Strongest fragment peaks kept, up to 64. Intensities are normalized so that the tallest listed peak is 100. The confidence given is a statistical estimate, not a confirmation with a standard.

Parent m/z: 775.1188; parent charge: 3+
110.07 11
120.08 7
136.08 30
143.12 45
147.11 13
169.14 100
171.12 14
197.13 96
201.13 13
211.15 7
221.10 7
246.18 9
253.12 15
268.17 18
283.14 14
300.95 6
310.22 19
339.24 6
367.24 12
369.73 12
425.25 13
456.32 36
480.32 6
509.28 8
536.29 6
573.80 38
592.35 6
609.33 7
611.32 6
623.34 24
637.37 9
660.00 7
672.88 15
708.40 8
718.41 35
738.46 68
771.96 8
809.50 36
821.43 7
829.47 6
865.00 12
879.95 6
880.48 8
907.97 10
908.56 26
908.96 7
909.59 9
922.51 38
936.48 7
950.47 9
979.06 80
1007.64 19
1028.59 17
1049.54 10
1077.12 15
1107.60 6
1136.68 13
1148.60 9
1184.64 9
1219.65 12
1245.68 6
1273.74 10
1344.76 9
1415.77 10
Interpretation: GLPVIDADVVAHEVVAPGQPLVK
P(correct): 99%
PTMs: none
Elemental formula: C106H175N27O31
Calculated mass: 2322.2947 Da
Precursor error: +17.1 ppm
Explained intensity: 72%
Backbone bonds with an ion: 16 of 22
Source protein: Dephospho-CoA kinase (coaE, A0A1D2K8R8)
Position in protein: 26-48
Taxon: Brochothrix thermosphacta
Measured neutral mass: 2322.335 Da
Fragment assignments:
  147.11 y1
  246.18 y2
  456.32 y4
  738.46 y7
  369.73 y7(2+)
  809.50 y8
  908.56 y9
  1007.64 y10
  1136.68 y11
  1273.74 y12
  637.37 y12(2+)
  771.96 y15(2+)
  829.47 y16(2+)
  865.00 y17(2+)
  922.51 y18(2+)
  979.06 y19(2+)
  1028.59 y20(2+)
  1077.12 y21(2+)
  718.41 y21(3+)
  171.12 b2
  268.17 b3
  367.24 b4
  480.32 b5
  1415.77 b14
  143.12 a2
  339.24 a4
  169.14 PV-CO internal
  197.13 PV internal
  211.15 LP internal
  283.14 PGQ internal
  310.22 LPV internal
  425.25 PVID internal
  592.35 PGQPLV internal
  110.07 immonium H

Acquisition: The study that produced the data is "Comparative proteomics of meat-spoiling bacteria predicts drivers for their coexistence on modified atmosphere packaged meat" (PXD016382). Experimental condition: material: bacterial cells; medium: meat simulation medium; time: exponential growth phase. The proteins were cleaved with trypsin. Recorded with HCD fragmentation (instrument: Q Exactive HF-X).